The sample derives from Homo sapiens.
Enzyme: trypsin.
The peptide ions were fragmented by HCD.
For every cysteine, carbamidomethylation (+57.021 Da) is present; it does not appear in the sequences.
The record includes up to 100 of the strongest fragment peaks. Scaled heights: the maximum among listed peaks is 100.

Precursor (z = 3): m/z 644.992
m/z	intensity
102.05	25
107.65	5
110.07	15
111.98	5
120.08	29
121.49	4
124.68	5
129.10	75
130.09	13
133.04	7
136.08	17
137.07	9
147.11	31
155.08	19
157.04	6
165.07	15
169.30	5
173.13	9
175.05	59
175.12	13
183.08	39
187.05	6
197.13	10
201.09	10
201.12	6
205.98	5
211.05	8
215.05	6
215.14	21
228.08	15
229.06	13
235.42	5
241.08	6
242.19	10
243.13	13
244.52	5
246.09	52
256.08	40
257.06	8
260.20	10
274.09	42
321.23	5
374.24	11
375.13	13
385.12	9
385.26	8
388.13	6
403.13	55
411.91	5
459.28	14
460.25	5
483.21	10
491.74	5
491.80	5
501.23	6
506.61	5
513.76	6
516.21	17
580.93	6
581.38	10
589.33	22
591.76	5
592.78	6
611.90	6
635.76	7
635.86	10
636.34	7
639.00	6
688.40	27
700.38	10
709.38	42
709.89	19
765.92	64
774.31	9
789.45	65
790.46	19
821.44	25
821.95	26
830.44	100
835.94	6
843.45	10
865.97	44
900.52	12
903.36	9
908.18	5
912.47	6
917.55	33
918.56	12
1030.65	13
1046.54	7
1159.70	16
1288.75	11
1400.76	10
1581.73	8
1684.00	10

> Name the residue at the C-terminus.
It is lysine (K).

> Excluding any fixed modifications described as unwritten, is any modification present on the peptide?
Yes. On the peptide: acetylation on the N-terminus.

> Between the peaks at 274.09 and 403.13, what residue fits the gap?
Gap 129.04: glutamate (E), residue mass 129.04.

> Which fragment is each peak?
147.11 y_1, 260.20 y_2, 374.24 y_3, 589.33 y_5, 688.40 y_6, 789.45 y_7, 917.55 y_8, 459.28 y_8++, 709.38 y_12++, 765.92 y_13++, 830.44 y_14++, 865.97 y_15++, 274.09 b_2, 403.13 b_3, 516.21 b_4, 774.31 b_6, 129.10 y_1-H2O, 130.09 y_1-NH3, 242.19 y_2-H2O, 900.52 y_8-NH3, 635.86 y_11-H2O++, 636.34 y_11-NH3++, 700.38 y_12-H2O++, 821.44 y_14-H2O++, 256.08 b_2-H2O, 385.12 b_3-H2O, 175.05 a_1, 246.09 a_2, 375.13 a_3, 173.13 int TV-CO, 183.08 int AE-H2O, 201.09 int AE, 201.12 int TV, 215.14 int EL-CO, 243.13 int EL, 388.13 int EEE, 102.05 imm. E, 133.04 imm. C(cam)

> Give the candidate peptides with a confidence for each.
[Acetyl]-CAELEEELKTVTNNLK (99%)

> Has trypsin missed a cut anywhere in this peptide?
The enzyme failed to cut after K9, giving a count of 1.

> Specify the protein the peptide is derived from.
Tropomyosin alpha-1 chain (TPM1, P09493), residues 190 to 205.

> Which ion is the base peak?
That's y_14++ at m/z 830.44, in other words the last 14 residues (ELEEELKTVTNNLK), charge 2+.